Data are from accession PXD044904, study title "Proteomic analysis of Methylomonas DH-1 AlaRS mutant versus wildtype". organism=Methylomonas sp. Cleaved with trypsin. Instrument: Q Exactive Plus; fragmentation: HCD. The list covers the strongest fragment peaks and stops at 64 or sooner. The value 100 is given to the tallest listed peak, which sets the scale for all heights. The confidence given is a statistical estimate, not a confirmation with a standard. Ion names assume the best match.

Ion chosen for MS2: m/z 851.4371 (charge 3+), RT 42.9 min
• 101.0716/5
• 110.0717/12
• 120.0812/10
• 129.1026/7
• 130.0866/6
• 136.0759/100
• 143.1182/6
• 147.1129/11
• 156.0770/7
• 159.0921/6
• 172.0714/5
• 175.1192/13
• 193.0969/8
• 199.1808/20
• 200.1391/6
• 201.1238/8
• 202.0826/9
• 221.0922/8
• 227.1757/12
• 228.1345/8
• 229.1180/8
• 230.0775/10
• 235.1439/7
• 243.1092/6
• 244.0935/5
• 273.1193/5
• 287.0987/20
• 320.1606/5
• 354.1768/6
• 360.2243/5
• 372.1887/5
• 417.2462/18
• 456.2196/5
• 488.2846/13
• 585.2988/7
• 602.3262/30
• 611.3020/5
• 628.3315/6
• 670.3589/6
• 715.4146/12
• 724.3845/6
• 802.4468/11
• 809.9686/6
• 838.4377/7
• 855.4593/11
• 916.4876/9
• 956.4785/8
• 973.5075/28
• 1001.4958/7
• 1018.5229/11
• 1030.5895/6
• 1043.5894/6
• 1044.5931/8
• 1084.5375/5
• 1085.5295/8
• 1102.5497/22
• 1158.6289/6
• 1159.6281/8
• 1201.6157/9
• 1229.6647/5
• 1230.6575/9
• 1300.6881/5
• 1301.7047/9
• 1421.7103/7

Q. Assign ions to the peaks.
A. 136.0759 [imm Y], 602.3262 [y6], 973.5075 [y10], 1102.5497 [y11], 199.1808 [a2], 417.2462 [y4], 488.2846 [y5], 715.4146 [y7], 227.1757 [b2], 1018.5229 [b9], 802.4468 [y8], 147.1129 [y1], 855.4593 [b8], 1201.6157 [y12], 916.4876 [y9], 202.0826 [int(NS)], 229.1180 [int(VE)], 228.1345 [int(LN)], 221.0922 [int(GY)], 193.0969 [int(GY-CO)], 201.1238 [int(SI)], 1085.5295 [y11-NH3], 956.4785 [y10-NH3], 129.1026 [y1-H2O], 1001.4958 [b9-NH3], 585.2988 [y6-NH3], 838.4377 [b8-NH3], 1421.7103 [y14], 243.1092 [int(NAG)], 130.0866 [y1-NH3], 200.1391 [int(LN-CO)], 724.3845 [b7-NH3], 628.3315 [b6], 1084.5375 [y11-H2O], 320.1606 [int(GYV)], 172.0714 [int(GN)], 611.3020 [b6-NH3], 360.2243 [y3], 244.0935 [int(EN)], 273.1193 [int(NSA)], 372.1887 [int(GNSI)]

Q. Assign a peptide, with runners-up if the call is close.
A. LLENSALNYIGYVEGNSINAGNVK (near certain, 99%)

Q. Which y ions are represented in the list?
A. y1, y3, y4, y5, y6, y7, y8, y9, y10, y11, y12 and y14.

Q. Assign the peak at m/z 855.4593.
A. mz=855.4593; ion=b8; description=the first 8 residues (LLENSALN), charge 1+

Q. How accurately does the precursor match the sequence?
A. theoretical_mz=851.4379; error=-0.9 ppm.